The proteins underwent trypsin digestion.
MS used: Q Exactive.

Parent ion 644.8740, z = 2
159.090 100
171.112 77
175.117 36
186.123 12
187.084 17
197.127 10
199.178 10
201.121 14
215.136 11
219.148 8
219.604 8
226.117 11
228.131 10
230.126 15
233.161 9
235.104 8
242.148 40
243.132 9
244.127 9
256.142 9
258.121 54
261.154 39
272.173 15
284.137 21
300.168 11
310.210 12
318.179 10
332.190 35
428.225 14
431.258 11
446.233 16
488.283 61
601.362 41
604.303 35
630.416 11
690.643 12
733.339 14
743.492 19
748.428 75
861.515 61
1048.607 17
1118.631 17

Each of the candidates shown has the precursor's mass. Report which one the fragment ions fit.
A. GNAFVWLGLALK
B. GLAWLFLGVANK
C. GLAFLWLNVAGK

B
Counting the matched b and y ions gives 0 for A, 11 for B and 5 for C.

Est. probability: 99%
Assignments:
* 159.090 = immonium W
* 171.112 = b2+
* 748.428 = y7+
* 488.283 = y5+
* 861.515 = y8+
* 258.121 = internal-AW
* 601.362 = y6+
* 242.148 = b3+
* 261.154 = y2+
* 332.190 = y3+
* 1118.631 = y10+
* 230.126 = internal-AW-CO
* 272.173 = internal-WL-CO
* 428.225 = b4+
* 300.168 = internal-WL
* 431.258 = y4+
* 318.179 = internal-FLG
* 228.131 = internal-GVA
* 244.127 = y2-NH3+